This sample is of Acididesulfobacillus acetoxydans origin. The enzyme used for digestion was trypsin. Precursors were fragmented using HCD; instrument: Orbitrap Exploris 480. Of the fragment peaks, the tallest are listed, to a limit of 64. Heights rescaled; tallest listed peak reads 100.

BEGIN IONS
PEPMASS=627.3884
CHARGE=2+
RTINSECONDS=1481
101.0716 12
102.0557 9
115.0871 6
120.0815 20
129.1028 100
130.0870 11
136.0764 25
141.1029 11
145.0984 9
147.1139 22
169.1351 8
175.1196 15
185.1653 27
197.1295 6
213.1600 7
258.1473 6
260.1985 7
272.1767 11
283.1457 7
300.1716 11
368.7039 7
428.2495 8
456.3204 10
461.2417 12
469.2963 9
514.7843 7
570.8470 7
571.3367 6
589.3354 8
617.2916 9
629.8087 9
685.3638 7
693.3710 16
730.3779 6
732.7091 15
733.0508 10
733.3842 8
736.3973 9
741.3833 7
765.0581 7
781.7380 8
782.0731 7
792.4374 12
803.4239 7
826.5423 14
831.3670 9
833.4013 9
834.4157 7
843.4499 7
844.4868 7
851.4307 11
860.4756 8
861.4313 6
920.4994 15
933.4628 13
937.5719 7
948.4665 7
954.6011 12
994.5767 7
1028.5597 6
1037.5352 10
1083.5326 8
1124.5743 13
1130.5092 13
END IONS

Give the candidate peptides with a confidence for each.
LWQKELPVLK [high, 99%]

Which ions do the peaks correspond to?
mz,ion
147.1139,y(1)
260.1985,y(2)
456.3204,y(4)
826.5423,y(7)
954.6011,y(8)
570.8470,y(9)²⁺
300.1716,b(2)
685.3638,b(5)
994.5767,b(8)
129.1028,y(1)-H2O
130.0870,y(1)-NH3
937.5719,y(8)-NH3
469.2963,y(8)-NH3²⁺
272.1767,a(2)
101.0716,imm(Q)
102.0557,imm(E)

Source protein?
Isoleucine--tRNA ligase (ileS, A0A8S0W560), residues 276 to 285.